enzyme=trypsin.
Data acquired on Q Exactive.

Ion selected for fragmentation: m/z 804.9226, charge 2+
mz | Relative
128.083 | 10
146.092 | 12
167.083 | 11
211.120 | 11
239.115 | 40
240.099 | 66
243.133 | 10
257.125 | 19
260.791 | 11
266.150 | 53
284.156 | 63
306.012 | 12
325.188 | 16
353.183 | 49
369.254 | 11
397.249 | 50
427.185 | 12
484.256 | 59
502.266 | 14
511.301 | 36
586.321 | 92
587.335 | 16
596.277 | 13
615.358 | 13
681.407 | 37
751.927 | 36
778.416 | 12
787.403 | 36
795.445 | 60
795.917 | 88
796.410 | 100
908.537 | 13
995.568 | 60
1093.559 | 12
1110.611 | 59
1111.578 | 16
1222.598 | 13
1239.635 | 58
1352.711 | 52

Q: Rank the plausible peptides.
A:
- QQLEDSINGINHLK - almost certain

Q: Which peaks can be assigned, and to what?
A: 511.301 -> y4; 681.407 -> y6; 795.445 -> y7; 908.537 -> y8; 995.568 -> y9; 1239.635 -> y11; 1352.711 -> y12; 257.125 -> b2; 778.416 -> y7-NH3; 1093.559 -> y10-NH3; 1222.598 -> y11-NH3; 239.115 -> b2-H2O; 240.099 -> b2-NH3; 353.183 -> b3-NH3; 596.277 -> b5-H2O; 795.917 -> parent-H2O++; 796.410 -> parent-NH3++; 243.133 -> internal LE